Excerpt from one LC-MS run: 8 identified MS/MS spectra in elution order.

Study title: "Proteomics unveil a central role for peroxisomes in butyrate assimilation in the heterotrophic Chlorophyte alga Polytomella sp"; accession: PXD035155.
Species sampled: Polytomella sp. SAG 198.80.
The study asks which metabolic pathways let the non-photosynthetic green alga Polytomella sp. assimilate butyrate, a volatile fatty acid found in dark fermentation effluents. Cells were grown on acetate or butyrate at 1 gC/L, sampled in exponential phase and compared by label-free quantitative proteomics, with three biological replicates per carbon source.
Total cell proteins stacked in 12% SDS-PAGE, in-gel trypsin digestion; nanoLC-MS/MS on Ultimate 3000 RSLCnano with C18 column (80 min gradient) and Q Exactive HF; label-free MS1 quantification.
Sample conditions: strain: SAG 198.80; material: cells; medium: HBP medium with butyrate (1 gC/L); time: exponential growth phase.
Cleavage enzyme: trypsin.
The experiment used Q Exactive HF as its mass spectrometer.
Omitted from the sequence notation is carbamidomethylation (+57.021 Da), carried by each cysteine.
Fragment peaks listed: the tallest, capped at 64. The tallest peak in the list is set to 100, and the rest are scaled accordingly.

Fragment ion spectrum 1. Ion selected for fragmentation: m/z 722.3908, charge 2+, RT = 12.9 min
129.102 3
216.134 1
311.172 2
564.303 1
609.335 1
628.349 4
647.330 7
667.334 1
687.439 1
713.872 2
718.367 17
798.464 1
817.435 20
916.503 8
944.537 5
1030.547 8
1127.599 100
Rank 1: TSKPNVVAGAICAR (very strong)
Mods: only the fixed ones
Theoretical neutral mass: 1442.7664 Da
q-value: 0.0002
Source protein: Uncharacterized protein (PPAR00522_LOCUS380, A0A7S0UM43)
Residues whose order the peaks leave open: T1-S2, G9-R14
Peak assignments:
- y6+, 647.330
- y7+, 718.367
- y8+, 817.435
- y9+, 916.503
- y10+, 1030.547
- y11+, 1127.599
- y11++, 564.303
- y12++, 628.349
- b6-H2O+, 609.335
- p-NH3++, 713.872
- internal SK, 216.134
- internal PNV, 311.172

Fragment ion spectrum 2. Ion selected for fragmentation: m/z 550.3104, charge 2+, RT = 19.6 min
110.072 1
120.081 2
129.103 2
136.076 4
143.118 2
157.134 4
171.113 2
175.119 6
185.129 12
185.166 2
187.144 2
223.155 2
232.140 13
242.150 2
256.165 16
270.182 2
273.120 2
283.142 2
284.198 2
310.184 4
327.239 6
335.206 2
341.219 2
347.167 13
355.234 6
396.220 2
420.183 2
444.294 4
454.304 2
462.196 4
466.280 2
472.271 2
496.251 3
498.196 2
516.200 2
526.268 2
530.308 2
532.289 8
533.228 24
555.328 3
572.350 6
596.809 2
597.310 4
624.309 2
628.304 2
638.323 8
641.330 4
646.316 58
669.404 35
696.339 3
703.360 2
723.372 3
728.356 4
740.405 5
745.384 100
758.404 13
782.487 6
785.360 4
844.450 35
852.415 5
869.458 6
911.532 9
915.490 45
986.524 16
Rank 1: LAAVVIADDGR (very strong)
Mods: none
Theoretical neutral mass: 1098.6033 Da
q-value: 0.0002
Source protein: Uncharacterized protein (PPAR00522_LOCUS17100, A0A7S0YMV7)
Residues whose order the peaks leave open: none
Peak assignments:
- y1+, 175.119
- y2+, 232.140
- y3+, 347.167
- y4+, 462.196
- y5+, 533.228
- y6+, 646.316
- y7+, 745.384
- y8+, 844.450
- y9+, 915.490
- y10+, 986.524
- b2+, 185.129
- b3+, 256.165
- b4+, 355.234
- b5+, 454.304
- y5-NH3+, 516.200
- y6-H2O+, 628.304
- y7-NH3+, 728.356
- a2+, 157.134
- a4+, 327.239
- internal AV-CO, 143.118
- internal AV, 171.113
- internal AAV, 242.150
- internal AVV, 270.182
- internal VIA, 284.198
- internal AAVV, 341.219
Probable second peptide in the scan: KQQQQVELPQGIVR (3+, m/z 550.98): y4+ 444.294, y5+ 572.350, y6+ 669.404, b6+ 740.405, y7+ 782.487, y8+ 911.532

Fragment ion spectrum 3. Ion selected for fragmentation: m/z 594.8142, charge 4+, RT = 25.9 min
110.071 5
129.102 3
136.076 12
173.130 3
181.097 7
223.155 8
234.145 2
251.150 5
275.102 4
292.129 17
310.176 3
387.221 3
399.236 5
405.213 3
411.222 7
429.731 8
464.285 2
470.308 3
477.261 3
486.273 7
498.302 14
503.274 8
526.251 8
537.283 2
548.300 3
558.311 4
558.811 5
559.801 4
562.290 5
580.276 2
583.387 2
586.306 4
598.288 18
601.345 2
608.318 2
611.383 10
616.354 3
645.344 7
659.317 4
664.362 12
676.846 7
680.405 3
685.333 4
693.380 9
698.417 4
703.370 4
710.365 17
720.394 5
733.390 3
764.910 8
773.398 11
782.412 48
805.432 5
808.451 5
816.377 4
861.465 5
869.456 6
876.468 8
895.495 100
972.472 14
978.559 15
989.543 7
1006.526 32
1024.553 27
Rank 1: RLEVLSPCLHM[Oxidation]PPTQHFGLK (strong)
Mods: oxidation on M11
Theoretical neutral mass: 2375.2242 Da
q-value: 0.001
Source protein: Lysine--tRNA ligase (PPAR00522_LOCUS17326, A0A7S0YMZ5)
Residues whose order the peaks leave open: R1-E3, P7-H10, P12-Q15, F17-K20
Peak assignments:
- y4+, 464.285
- y5+, 601.345
- y9+, 1024.553
- y10++, 586.306
- b3+, 399.236
- b4+, 498.302
- b5+, 611.383
- b6+, 698.417
- b11++, 676.846
- y1-H2O+, 129.102
- b6-H2O+, 680.405
- a4+, 470.308
- a5+, 583.387
- immonium H, 110.071

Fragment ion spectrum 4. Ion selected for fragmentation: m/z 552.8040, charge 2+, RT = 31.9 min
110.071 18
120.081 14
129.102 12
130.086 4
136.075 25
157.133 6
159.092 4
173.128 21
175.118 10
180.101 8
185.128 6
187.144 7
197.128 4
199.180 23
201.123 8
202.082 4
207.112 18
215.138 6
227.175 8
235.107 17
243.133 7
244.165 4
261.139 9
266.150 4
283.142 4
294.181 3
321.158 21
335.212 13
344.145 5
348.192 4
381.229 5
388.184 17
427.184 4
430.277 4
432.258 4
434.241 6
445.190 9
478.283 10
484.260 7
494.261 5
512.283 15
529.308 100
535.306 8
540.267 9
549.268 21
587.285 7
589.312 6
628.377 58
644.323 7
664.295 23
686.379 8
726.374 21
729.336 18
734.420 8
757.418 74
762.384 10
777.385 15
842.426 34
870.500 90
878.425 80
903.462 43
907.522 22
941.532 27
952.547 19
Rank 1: YALEVPSIGR (very strong)
Mods: none
Theoretical neutral mass: 1103.5975 Da
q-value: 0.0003
Source protein: tRNA (guanine(26)-N(2))-dimethyltransferase (PPAR00522_LOCUS9927, A0A7S0UWQ1)
Residues whose order the peaks leave open: S7-G9
Peak assignments:
- y1+, 175.118
- y4+, 432.258
- y5+, 529.308
- y6+, 628.377
- y7+, 757.418
- y8+, 870.500
- y9+, 941.532
- b2+, 235.107
- b3+, 348.192
- y5-NH3+, 512.283
- a2+, 207.112
- internal AL-CO, 157.133
- internal SI-CO, 173.128
- internal AL, 185.128
- internal VP, 197.128
- internal SI, 201.123
- internal LE-CO, 215.138
- internal LE, 243.133
- immonium Y, 136.075

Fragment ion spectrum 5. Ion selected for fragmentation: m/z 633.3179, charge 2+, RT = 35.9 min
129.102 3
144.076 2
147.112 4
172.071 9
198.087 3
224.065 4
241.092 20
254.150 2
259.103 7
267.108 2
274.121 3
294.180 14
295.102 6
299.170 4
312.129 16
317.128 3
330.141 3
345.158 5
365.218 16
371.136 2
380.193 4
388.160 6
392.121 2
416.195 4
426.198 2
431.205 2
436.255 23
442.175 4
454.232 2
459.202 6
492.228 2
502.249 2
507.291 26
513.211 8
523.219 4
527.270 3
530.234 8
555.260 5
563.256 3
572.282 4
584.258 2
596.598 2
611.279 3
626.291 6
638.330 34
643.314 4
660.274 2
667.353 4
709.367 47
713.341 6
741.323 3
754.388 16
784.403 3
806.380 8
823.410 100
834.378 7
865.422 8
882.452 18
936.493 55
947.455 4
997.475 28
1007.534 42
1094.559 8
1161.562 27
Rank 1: NGSALNAMAAAFK (very strong)
Mods: none
Theoretical neutral mass: 1264.6234 Da
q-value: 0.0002
Residues whose order the peaks leave open: N1-G2
Peak assignments:
- y1+, 147.112
- y2+, 294.180
- y3+, 365.218
- y4+, 436.255
- y5+, 507.291
- y6+, 638.330
- y7+, 709.367
- y8+, 823.410
- y9+, 936.493
- y10+, 1007.534
- y11+, 1094.559
- b2+, 172.071
- b3+, 259.103
- b4+, 330.141
- y1-H2O+, 129.102
- y8-NH3+, 806.380
- b3-H2O+, 241.092
- b4-H2O+, 312.129
- b5-NH3+, 426.198
- b7-NH3+, 611.279
- a2+, 144.076
- internal AMA, 274.121
- internal ALN, 299.170
- internal NAM, 317.128
- internal AMAA, 345.158
- internal NAMA, 388.160

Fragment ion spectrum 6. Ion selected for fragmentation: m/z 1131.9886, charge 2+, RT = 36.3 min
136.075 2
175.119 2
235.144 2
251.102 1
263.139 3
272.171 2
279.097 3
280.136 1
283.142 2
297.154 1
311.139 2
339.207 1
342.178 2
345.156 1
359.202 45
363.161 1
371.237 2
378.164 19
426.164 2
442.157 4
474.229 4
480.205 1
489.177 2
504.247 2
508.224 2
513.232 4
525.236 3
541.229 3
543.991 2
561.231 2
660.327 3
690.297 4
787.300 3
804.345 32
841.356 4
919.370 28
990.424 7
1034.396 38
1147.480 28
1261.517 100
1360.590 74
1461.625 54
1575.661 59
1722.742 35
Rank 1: VYDYFNTVNLDDNSEDPSR (very strong)
Mods: none
Theoretical neutral mass: 2261.9713 Da
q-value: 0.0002
Source protein: Dolichyl-diphosphooligosaccharide--protein glycosyltransferase 48 kDa subunit (PPAR00522_LOCUS204, A0A7S0YD16)
Residues whose order the peaks leave open: V1-Y2, S14-E15, P17-S18
Peak assignments:
- y1+, 175.119
- y3+, 359.202
- y4+, 474.229
- y6+, 690.297
- y7+, 804.345
- y8+, 919.370
- y9+, 1034.396
- y10+, 1147.480
- y11+, 1261.517
- y12+, 1360.590
- y13+, 1461.625
- y14+, 1575.661
- y15+, 1722.742
- b2+, 263.139
- b3+, 378.164
- b4+, 541.229
- y3-NH3+, 342.178
- a2+, 235.144
- a4+, 513.232
- internal YD-CO, 251.102
- internal YD, 279.097
- internal YF-CO, 283.142
- internal YF, 311.139
- internal FNT-H2O, 345.156
- internal FNT, 363.161
- internal DYF, 426.164
- internal YDY, 442.157
- immonium Y, 136.075

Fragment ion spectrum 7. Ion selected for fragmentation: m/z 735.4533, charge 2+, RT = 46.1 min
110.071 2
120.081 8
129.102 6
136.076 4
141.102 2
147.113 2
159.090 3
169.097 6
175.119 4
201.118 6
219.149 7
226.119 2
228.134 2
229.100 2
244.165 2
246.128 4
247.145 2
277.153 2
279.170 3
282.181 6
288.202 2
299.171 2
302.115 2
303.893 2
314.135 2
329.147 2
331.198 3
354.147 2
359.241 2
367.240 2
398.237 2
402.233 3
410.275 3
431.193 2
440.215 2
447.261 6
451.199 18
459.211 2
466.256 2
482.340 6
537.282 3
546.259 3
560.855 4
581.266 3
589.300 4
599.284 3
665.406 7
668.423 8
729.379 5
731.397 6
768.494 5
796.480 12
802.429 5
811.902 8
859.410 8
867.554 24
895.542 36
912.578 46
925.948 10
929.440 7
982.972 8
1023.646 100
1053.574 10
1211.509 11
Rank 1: RVLIWQVKPALF (very strong)
Mods: none
Theoretical neutral mass: 1468.8918 Da
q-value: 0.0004
Source protein: Mitochondrial ATP synthase subunit ASA5 (E6PBK7)
Residues whose order the peaks leave open: R1-I4, L11-F12
Peak assignments:
- y2+, 279.170
- y4+, 447.261
- b4+, 482.340
- b5+, 668.423
- b6+, 796.480
- b7+, 895.542
- b8+, 1023.646
- b9++, 560.855
- a7+, 867.554
- internal PAL, 282.181
- internal KPAL, 410.275
- immonium F, 120.081
- immonium W, 159.090

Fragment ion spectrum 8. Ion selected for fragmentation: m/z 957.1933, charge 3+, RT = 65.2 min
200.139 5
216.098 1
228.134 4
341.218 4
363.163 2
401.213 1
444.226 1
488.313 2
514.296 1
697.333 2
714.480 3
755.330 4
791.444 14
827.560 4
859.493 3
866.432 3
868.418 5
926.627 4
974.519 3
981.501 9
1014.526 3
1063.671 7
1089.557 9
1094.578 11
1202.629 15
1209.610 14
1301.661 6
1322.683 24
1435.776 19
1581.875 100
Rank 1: NLLTNSAVNTFLPEYEHVLLLDLIK (strong)
Mods: none
Theoretical neutral mass: 2868.5637 Da
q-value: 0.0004
Source protein: Uncharacterized protein (PPAR00522_LOCUS16371, A0A7S0VCD2)
Residues whose order the peaks leave open: N1-L2, T4-L12, P13-E16, D22-K25
Peak assignments:
- y4+, 488.313
- y6+, 714.480
- y7+, 827.560
- y8+, 926.627
- y9+, 1063.671
- y13+, 1581.875
- y13++, 791.444
- b2+, 228.134
- b3+, 341.218
- a2+, 200.139
- internal TN, 216.098
- internal NTF, 363.163
- internal PEYEHV, 755.330